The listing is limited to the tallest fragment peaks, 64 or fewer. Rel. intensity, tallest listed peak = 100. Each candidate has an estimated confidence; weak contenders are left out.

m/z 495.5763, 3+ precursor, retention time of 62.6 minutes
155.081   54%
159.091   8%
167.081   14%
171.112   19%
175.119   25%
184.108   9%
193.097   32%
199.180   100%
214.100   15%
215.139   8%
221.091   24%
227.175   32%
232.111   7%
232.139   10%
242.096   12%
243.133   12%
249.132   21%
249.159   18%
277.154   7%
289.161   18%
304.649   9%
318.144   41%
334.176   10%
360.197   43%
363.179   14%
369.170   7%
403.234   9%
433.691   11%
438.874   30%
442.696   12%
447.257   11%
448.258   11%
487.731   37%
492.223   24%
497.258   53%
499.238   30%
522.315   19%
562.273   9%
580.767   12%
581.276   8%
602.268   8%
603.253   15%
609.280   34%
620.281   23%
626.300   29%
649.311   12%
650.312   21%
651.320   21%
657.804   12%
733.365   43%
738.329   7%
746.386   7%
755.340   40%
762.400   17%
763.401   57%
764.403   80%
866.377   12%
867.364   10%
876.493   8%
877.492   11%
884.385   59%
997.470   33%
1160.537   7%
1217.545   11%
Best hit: AVPGYLEEEHANR
How sure: 99%
Monoisotopic mass: 1483.7056 Da
Error: +1.0 ppm
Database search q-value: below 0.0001
Protein's organism: Pseudomonas aeruginosa
Order taken from the database: A1-V2
Peaks accounted for:
155.081   54% (?)
159.091   8% (?)
167.081   14% (?)
171.112   19% (b_2)
175.119   25% (y_1)
184.108   9% (?)
193.097   32% (?)
199.180   100% (?)
214.100   15% (?)
215.139   8% (?)
221.091   24% (?)
227.175   32% (?)
232.111   7% (?)
232.139   10% (?)
242.096   12% (?)
243.133   12% (?)
249.132   21% (y_4++)
249.159   18% (?)
277.154   7% (?)
289.161   18% (y_2)
304.649   9% (y_5-H2O++)
318.144   41% (int PGY)
334.176   10% (int GYL)
360.197   43% (y_3)
363.179   14% (?)
369.170   7% (y_6-H2O++)
403.234   9% (?)
433.691   11% (y_7-H2O++)
438.874   30% (y_11+++)
442.696   12% (y_7++)
447.257   11% (?)
448.258   11% (?)
487.731   37% (?)
492.223   24% (?)
497.258   53% (y_4)
499.238   30% (y_8++)
522.315   19% (?)
562.273   9% (?)
580.767   12% (y_9++)
581.276   8% (?)
602.268   8% (?)
603.253   15% (?)
609.280   34% (y_10++)
620.281   23% (?)
626.300   29% (y_5)
649.311   12% (?)
650.312   21% (?)
651.320   21% (?)
657.804   12% (y_11++)
733.365   43% (?)
738.329   7% (?)
746.386   7% (?)
755.340   40% (y_6)
762.400   17% (?)
763.401   57% (?)
764.403   80% (?)
866.377   12% (y_7-H2O)
867.364   10% (y_7-NH3)
876.493   8% (?)
877.492   11% (?)
884.385   59% (y_7)
997.470   33% (y_8)
1160.537   7% (y_9)
1217.545   11% (y_10)

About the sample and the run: This one is from Pseudomonas aeruginosa PAO1. Conditions of this sample: material: cells; medium: M9 minimal medium; time: 16 h (mid-log phase). Protease: trypsin. Which instrument? Q Exactive.